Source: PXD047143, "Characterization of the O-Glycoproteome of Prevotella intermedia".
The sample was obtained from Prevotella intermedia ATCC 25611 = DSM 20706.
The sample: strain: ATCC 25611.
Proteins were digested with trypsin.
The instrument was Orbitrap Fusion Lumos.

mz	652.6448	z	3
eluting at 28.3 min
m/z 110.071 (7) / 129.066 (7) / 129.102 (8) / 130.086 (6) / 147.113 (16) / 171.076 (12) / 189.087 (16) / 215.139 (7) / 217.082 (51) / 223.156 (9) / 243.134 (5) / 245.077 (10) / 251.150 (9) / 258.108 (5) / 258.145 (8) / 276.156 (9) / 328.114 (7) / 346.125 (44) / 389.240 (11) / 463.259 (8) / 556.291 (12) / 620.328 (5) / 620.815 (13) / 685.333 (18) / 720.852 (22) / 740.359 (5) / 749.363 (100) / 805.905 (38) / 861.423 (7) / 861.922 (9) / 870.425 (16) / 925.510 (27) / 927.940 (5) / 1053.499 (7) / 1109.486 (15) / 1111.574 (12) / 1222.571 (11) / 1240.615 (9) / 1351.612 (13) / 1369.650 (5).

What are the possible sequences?
TDELGAEEGEPRPADIEK
Chance of being right: 98%

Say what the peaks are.
y1 at 147.113; y2 at 276.156; y3 at 389.240; y8 at 925.510; y8^2 at 463.259; y10 at 1111.574; y10^2 at 556.291; y11 at 1240.615; y11^2 at 620.815; y12 at 1369.650; y12^2 at 685.333; y13^2 at 720.852; y14^2 at 749.363; y15^2 at 805.905; y16^2 at 870.425; y17^2 at 927.940; b2 at 217.082; b3 at 346.125; y1-18 at 129.102; y1-17 at 130.086; y2-18 at 258.145; y14-18^2 at 740.359; y16-18^2 at 861.423; b3-18 at 328.114; a2 at 189.087; internal GA at 129.066; internal EL-28 at 215.139; internal EL at 243.134; internal DE at 245.077; internal GAE at 258.108; y16-18^2 isotope at 861.922

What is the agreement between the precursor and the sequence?
Error +0.3 ppm vs. calculated m/z 652.6446.

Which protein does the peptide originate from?
Uncharacterized protein (CUB97_05670, A0A2M8M971), residues 811 to 828; it is shared, with other genes numbering 1.

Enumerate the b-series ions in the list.
b2 and b3.